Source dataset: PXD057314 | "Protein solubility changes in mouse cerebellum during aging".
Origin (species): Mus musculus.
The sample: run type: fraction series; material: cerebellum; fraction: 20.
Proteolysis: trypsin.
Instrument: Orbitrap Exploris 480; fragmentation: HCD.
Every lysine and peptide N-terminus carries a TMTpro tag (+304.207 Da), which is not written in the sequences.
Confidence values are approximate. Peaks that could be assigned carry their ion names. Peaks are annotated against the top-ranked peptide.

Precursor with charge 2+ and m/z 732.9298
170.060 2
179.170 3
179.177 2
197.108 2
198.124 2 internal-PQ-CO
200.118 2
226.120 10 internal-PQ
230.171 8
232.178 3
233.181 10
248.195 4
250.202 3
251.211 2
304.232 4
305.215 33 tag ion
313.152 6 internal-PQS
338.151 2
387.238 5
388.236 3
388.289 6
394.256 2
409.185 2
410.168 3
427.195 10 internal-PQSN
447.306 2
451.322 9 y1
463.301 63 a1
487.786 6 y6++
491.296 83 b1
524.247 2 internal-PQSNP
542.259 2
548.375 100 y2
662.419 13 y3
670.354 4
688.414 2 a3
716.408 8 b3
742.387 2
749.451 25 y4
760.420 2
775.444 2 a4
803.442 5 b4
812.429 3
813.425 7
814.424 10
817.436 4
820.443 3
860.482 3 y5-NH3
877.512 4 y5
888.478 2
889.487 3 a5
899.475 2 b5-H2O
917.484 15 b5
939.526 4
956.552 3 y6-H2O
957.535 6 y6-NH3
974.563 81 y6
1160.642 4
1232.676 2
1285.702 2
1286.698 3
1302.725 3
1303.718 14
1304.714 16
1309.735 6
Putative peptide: WPQSNPK (near certain)
Modified residues: only the fixed ones
Chemical formula: C55[13C]14H107N13[15N]4O17
Explained intensity: 75%
Bonds covered: 6 of 6
Source protein: Apoptotic chromatin condensation inducer in the nucleus (Acin1, Q9JIX8)
Location: 1073-1079
Species: Mus musculus
Precursor neutral mass: 1463.845 Da